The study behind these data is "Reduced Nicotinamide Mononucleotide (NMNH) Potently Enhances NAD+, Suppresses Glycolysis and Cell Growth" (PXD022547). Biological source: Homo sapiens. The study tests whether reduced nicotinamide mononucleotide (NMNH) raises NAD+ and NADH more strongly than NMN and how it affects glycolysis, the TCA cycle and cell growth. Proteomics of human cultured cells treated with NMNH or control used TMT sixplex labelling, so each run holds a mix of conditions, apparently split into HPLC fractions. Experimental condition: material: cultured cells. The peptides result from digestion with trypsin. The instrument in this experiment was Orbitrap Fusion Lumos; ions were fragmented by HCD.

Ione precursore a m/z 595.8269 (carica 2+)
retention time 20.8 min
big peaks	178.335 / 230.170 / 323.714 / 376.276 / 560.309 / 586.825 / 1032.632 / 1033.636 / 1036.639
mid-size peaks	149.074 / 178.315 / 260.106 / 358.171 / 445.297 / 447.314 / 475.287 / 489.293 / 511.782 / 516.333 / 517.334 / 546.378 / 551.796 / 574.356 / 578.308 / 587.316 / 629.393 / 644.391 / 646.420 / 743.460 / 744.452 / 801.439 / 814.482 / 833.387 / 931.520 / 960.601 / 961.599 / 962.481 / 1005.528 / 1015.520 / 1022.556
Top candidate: APGFGDNRK(tmt), probability 0.99
Formula: C49[13C]4H84N15[15N]O15 | Mass error: -1.2 ppm | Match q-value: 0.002 | Precursor neutral mass: 1189.639 Da | Order not shown by the fragments: G3-D6, N7-R8
Ion assignments: whole tag at 230.170; y1 at 376.276; y7++ at 511.782; y8-NH3++ at 551.796; y8++ at 560.309; precursor-H2O++ at 586.825; precursor-NH3++ at 587.316; y3-NH3 at 629.393; y3 at 646.420; y5-NH3 at 801.439; y7-NH3 at 1005.528; y7 at 1022.556